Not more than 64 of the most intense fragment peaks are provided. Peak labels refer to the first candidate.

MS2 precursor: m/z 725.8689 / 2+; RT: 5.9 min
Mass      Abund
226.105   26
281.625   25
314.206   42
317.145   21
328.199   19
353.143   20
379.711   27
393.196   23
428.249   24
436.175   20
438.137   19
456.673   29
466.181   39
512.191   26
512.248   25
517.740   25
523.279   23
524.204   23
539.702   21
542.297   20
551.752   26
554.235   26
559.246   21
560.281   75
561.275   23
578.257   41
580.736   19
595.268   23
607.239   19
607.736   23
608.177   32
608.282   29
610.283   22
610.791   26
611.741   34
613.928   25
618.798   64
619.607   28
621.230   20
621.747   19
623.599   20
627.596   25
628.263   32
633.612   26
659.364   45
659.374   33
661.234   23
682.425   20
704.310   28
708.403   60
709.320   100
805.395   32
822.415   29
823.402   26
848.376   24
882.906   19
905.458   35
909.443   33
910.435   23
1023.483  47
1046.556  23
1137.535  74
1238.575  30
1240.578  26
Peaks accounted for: 709.32 y6; 1137.54 y10; 618.80 y11²⁺; 1023.48 y9; 314.21 b3; 909.44 y8; 805.40 y7-NH3; 608.28 y5; 822.42 y7; 512.25 y9²⁺; 428.25 b4; 393.20 y3; 610.28 y11-NH3²⁺; 317.15 int(TQS); 542.30 b5
Possible sequences: {"TIVNNSITQSMSR": "99%"}
Formula: C58H103N19O22S; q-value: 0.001; Protein match: Protein-export membrane protein SecF (secF, A3DDV8); Location: 235-247; Taxon: Acetivibrio thermocellus; Residues the ladder does not order: T1-I2, Q9-S10, M11-R13

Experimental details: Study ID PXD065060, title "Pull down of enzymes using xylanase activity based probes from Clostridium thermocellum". Source organism: Acetivibrio thermocellus DSM 2360. Experimental condition: strain: DSM 2360; material: secretome; medium: MTC medium with cellobiose. enzyme=trypsin. These spectra were measured on timsTOF HT.